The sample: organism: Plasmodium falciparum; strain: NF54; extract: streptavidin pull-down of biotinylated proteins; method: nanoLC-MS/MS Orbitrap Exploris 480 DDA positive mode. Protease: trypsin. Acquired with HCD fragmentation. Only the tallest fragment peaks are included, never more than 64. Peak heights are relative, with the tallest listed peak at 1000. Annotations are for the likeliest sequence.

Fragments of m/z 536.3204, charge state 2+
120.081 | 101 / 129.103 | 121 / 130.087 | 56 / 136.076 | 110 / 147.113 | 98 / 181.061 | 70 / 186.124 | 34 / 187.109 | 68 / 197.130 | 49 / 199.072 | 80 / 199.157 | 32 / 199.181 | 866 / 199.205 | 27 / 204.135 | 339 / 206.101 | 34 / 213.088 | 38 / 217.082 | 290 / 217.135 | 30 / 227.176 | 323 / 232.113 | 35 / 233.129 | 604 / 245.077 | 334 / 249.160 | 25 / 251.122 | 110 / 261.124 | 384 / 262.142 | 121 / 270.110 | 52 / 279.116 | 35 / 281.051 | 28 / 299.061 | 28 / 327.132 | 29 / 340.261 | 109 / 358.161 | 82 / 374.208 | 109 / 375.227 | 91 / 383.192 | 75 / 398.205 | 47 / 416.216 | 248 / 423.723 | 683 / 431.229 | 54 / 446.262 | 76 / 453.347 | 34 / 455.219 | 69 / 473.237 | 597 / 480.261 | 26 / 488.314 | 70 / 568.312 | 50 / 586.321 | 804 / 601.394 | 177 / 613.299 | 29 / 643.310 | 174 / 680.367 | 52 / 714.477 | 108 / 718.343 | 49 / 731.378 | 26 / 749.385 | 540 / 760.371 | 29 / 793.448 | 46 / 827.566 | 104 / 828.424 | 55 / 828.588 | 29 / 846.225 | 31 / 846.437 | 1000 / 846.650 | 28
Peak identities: 245.077 -> b2+, 217.082 -> a2+, 601.394 -> y5+, 262.142 -> y2+, 129.103 -> y1-H2O+, 714.477 -> y6+, 827.566 -> y7+, 147.113 -> y1+, 375.227 -> y3+, 358.161 -> b3+, 488.314 -> y4+, 130.087 -> y1-NH3+
Candidate: DELILLIDK
Estimated probability: 0.90
Alternative assignments: none found
Elemental formula: C49H86N10O16 | Theoretical neutral mass: 1070.6223 Da | Precursor mass error: +3.7 ppm | Intensity explained: 16% | Cleavages seen: 7 of 8 | Precursor neutral mass: 1070.626 Da